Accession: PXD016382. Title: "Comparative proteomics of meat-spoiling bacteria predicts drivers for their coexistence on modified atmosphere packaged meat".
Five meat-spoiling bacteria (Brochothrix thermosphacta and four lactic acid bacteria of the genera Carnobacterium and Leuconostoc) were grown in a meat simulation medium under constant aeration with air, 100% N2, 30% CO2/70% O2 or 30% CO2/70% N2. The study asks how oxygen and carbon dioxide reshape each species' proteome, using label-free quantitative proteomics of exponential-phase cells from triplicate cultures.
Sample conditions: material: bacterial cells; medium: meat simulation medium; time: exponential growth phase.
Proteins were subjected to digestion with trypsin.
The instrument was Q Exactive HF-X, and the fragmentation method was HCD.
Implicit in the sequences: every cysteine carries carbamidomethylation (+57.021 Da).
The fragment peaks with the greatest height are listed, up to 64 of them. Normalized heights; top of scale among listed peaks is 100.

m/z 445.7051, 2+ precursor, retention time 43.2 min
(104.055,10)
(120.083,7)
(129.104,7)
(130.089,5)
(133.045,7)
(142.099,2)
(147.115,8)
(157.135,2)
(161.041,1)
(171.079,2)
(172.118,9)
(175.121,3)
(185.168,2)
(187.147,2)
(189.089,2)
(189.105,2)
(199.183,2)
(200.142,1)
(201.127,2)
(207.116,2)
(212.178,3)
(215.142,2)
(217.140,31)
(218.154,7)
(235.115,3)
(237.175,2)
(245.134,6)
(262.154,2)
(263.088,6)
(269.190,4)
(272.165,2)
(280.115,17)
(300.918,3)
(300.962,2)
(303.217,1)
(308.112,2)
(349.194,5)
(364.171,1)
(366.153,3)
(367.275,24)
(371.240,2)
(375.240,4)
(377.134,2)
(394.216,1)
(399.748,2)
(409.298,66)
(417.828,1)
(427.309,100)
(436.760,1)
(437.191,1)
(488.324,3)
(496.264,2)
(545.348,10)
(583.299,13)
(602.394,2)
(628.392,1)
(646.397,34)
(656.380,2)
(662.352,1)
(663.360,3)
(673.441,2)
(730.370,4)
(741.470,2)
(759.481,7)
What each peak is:
- 147.115: y1 +K
- 218.154: y2 +A
- 349.194: y3 +M
- 496.264: y4 +F
- 583.299: y5 +S
- 730.370: y6 +F
- 308.112: b2 +CF
- 129.104: y1-H2O
- 130.089: y1-NH3
- 200.142: y2-H2O
- 201.127: y2-NH3
- 377.134: b3-H2O
- 133.045: a1
- 280.115: a2
- 437.191: parent-NH3++
- 104.055: immonium M
- 120.083: immonium F
Potential peptides:
1. CFSFMAK: confident
PTMs: only the fixed ones
Explained intensity: 21%
Bond coverage: 6 of 6
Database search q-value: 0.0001
Neutral mass: 889.396 Da
Residues the ladder does not order: none
Probable co-eluting peptide: MLTGLISR (2+, m/z 445.77): y1 175.121, b2 245.134, y2 262.154, y3 375.240, y4 488.324, y5 545.348, y6 646.397, y7 759.481